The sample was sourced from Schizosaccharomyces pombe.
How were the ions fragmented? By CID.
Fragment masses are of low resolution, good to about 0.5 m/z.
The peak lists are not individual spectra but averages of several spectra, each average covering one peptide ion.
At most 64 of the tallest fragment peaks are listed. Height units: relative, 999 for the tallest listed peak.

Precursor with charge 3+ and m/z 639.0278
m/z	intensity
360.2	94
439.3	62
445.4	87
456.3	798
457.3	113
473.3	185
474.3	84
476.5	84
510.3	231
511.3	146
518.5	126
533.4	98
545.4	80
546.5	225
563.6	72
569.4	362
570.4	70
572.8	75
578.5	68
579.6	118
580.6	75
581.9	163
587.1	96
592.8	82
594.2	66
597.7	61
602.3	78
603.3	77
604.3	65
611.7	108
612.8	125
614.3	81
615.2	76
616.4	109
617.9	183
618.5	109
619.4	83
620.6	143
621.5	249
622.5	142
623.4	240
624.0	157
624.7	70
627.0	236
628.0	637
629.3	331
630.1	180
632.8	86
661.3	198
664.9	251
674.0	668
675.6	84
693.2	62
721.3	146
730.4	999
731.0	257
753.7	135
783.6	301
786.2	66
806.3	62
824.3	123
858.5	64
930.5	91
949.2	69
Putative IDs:
  YSVPDVYPQLLALPIAR 90%
Molecular formula: C91H143N21O24
Bond coverage: 6 of 16
Protein match: Lon protease homolog, mitochondrial (pim1, Q09769)
Residues: 153-169
Taxon: Schizosaccharomyces pombe
Order not fixed by the main ion series: Y1-V3, P4-V6, P8-L10, L11-A12, P14-R17
Matched peaks:
456.3 → y4
569.4 → y5
753.7 → y7
546.5 → y10++
628.0 → y11++
783.6 → y14++
661.3 → b6
824.3 → b7
581.9 → b10++
674.0 → b12++
730.4 → b13++
439.3 → y4-NH3
623.4 → y6-NH3
806.3 → b7-H2O
572.8 → b10-H2O++
629.3 → b11-H2O++
457.3 → y4 iso1
570.4 → y5 iso1